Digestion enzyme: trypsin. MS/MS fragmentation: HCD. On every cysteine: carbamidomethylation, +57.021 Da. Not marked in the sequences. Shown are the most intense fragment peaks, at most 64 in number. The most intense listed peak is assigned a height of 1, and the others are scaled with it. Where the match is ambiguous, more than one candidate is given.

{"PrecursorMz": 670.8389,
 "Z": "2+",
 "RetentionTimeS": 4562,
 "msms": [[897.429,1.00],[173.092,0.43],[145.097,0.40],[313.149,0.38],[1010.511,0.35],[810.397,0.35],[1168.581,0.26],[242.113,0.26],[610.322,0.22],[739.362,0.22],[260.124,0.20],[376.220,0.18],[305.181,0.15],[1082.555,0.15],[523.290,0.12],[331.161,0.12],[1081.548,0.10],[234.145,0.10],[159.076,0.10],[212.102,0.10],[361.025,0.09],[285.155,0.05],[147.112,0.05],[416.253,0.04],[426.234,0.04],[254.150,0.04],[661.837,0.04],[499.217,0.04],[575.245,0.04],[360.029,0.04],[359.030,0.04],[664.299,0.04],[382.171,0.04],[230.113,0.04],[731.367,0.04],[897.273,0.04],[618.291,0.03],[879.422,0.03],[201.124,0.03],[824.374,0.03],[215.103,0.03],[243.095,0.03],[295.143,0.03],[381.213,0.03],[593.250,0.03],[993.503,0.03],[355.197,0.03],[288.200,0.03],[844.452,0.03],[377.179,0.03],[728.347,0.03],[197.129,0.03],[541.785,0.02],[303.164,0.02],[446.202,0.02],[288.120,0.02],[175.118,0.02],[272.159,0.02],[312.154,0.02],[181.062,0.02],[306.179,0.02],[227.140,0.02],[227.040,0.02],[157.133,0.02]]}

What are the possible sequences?
TASALSAESFAASK (confident)

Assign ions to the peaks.
y1 at 147.112, y2 at 234.145, y3 at 305.181, y4 at 376.220, y5 at 523.290, y6 at 610.322, y7 at 739.362, y8 at 810.397, y9 at 897.429, y10 at 1010.511, y11 at 1081.548, y12 at 1168.581, b2 at 173.092, b3 at 260.124, b4 at 331.161, y9-H2O at 879.422, b3-H2O at 242.113, b4-H2O at 313.149, b5-H2O at 426.234, a2 at 145.097, a4 at 303.164, parent-H2O^2 at 661.837, internal AS at 159.076, internal LS at 201.124, internal ASA-H2O at 212.102, internal ASA at 230.113, internal SAL-H2O at 254.150, internal SAL at 272.159, internal SAE at 288.120, internal SFAA at 377.179

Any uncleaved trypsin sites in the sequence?
No missed cleavages.

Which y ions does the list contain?
y1, y2, y3, y4, y5, y6, y7, y8, y9, y10, y11 and y12.

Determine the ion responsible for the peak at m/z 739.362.
m/z 739.362 = y7; the last 7 residues (ESFAASK), charge 1+.

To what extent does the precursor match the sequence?
We calculate m/z 670.8383, so the error is +1.0 ppm.